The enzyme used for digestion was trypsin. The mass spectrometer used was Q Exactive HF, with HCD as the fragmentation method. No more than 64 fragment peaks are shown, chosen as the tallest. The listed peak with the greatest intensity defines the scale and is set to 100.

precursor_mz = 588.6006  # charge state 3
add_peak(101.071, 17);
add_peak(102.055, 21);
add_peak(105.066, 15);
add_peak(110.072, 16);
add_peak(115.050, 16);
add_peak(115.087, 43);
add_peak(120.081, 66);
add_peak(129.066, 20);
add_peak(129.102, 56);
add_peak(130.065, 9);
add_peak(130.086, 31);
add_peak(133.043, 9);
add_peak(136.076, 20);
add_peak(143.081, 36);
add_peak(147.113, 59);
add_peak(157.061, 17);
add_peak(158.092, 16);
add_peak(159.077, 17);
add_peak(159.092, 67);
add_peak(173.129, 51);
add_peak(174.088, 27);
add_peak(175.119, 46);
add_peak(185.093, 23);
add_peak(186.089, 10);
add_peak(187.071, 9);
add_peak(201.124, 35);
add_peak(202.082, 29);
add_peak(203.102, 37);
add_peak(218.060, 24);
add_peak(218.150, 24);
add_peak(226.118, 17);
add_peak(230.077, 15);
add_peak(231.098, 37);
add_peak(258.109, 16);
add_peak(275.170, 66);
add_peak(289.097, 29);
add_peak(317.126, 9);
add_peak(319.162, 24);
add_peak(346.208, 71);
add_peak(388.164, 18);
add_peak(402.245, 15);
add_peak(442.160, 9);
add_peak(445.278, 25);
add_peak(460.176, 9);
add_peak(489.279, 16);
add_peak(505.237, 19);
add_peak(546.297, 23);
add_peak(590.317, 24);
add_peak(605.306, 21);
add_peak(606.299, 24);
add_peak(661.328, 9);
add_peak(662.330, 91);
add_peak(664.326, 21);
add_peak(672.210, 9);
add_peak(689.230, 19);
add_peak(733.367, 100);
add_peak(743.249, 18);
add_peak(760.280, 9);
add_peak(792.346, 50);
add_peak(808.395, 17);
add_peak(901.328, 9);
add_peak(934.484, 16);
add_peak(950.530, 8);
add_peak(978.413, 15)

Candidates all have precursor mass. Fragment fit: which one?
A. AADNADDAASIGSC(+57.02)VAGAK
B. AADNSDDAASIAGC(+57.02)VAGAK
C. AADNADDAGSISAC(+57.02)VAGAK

(B)

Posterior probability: 0.99
Identified fragments: 147.11 (y1+ +K), 218.15 (y2+ +A), 275.17 (y3+ +G), 346.21 (y4+ +A), 445.28 (y5+ +V), 605.31 (y6+ +C(+57.02)), 662.33 (y7+ +G), 733.37 (y8+ +A), 143.08 (b2+ +AA), 258.11 (b3+ +D), 689.23 (b7+), 760.28 (b8+ +A), 129.10 (y1-H2O+), 130.09 (y1-NH3+), 201.12 (y2-NH3+), 442.16 (b5-NH3+), 672.21 (b7-NH3+), 743.25 (b8-NH3+), 115.09 (a2+), 289.10 (int AGC(+57.02)), 317.13 (int GC(+57.02)V), 388.16 (int AGC(+57.02)V), 133.04 (Imm-C(cam))